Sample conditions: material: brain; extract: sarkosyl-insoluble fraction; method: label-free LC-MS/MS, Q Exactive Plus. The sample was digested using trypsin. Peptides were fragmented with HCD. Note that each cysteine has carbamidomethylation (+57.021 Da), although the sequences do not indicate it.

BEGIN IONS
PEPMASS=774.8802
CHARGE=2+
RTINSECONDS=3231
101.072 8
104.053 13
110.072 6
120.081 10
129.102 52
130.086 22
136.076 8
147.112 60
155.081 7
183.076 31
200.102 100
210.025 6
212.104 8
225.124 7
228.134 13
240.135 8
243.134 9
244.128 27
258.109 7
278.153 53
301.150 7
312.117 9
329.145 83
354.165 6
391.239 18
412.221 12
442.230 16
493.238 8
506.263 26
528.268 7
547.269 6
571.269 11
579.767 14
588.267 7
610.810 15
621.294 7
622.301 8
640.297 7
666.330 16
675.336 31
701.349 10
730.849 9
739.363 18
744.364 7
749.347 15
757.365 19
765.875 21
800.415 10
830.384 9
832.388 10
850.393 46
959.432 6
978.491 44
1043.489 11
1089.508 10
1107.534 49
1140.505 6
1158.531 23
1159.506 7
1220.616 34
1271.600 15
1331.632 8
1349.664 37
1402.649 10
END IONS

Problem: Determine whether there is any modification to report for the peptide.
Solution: No modification to report.

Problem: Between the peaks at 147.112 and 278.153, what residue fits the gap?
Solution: The interval measures 131.041 and matches methionine (M), residue mass 131.040.

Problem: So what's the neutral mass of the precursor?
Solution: Neutral mass: 1547.746 Da; formula: (m/z − 1.00728) × 2.

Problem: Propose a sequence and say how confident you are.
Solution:
1) AQELEKTQDDLMK - 99%

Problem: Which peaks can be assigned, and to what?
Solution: 101.072 imm(Q); 104.053 imm(M); 129.102 y1-H2O; 130.086 y1-NH3; 147.112 y1; 183.076 b2-NH3; 200.102 b2; 225.124 internal-EL-H2O; 243.134 internal-EL; 258.109 internal-QE; 278.153 y2; 301.150 a3; 312.117 b3-NH3; 329.145 b3; 391.239 y3; 442.230 b4; 506.263 y4; 571.269 b5; 579.767 b10(2+); 610.810 y10(2+); 621.294 y5; 666.330 y11-H2O(2+); 675.336 y11(2+); 730.849 y12-NH3(2+); 739.363 y12(2+); 749.347 y6; 765.875 precursor-H2O(2+); 800.415 b7; 832.388 y7-H2O; 850.393 y7; 978.491 y8; 1043.489 b9; 1089.508 y9-H2O; 1107.534 y9; 1140.505 b10-H2O; 1158.531 b10; 1220.616 y10; 1271.600 b11; 1331.632 y11-H2O; 1349.664 y11; 1402.649 b12

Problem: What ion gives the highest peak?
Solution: Peak m/z 200.102 -> b2: the first 2 residues (AQ), charge 1+.

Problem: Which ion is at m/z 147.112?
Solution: m/z 147.112 is identified as y1, representing the last residue (K), charge 1+.

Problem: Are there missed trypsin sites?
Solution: Missed sites: 1, after K6.